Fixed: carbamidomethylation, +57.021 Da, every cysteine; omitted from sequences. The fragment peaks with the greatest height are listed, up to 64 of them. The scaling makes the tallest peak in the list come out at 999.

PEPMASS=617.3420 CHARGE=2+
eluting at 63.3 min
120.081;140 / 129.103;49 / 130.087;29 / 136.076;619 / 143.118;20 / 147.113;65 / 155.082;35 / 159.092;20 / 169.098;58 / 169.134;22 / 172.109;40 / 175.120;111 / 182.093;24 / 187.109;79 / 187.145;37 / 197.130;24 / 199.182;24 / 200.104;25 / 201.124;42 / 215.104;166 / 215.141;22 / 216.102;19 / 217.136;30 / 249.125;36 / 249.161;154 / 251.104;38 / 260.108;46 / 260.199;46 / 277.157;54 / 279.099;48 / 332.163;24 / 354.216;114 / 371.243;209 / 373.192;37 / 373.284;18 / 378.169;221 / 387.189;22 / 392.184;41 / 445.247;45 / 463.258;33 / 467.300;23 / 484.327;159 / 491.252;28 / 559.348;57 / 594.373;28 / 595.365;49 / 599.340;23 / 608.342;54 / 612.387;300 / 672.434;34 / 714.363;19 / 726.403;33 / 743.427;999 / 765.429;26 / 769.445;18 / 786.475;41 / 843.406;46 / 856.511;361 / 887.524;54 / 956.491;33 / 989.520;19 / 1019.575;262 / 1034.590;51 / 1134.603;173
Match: VDYIMQLPVR, 90%
Mods: none
Formula: C56H92N14O15S
Precursor mass error: +8.7 ppm
Explained intensity: 76%
Backbone bonds with an ion: 8 of 9
Protein: Ubiquitin carboxyl-terminal hydrolase (USP5, A0A6J2CYC2)
Protein positions: 516-525
Taxon: Zalophus californianus
Peak identities: 743.427 y6; 136.076 immonium Y; 856.511 y7; 612.387 y5; 1019.575 y8; 378.169 b3; 371.243 y3; 1134.603 y9; 215.104 b2; 484.327 y4; 249.161 int(YI-CO); 354.216 y3-NH3; 175.120 y1; 187.109 a2; 277.157 int(YI); 595.365 y5-NH3; 279.099 int(DY); 260.108 int(MQ); 392.184 int(DYI); 251.104 int(DY-CO); 373.192 int(IMQ); 463.258 a4; 726.403 y6-NH3; 491.252 b4; 197.130 int(PV); 467.300 y4-NH3; 169.134 int(PV-CO)

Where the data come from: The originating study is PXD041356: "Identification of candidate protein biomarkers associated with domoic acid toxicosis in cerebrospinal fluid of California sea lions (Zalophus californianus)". Sample from Zalophus californianus. Recorded for this sample: material: cerebrospinal fluid; setting: stranded animals in rehabilitation, collected post-mortem. Peptides were produced with trypsin as the protease. The data come from Orbitrap Fusion Lumos.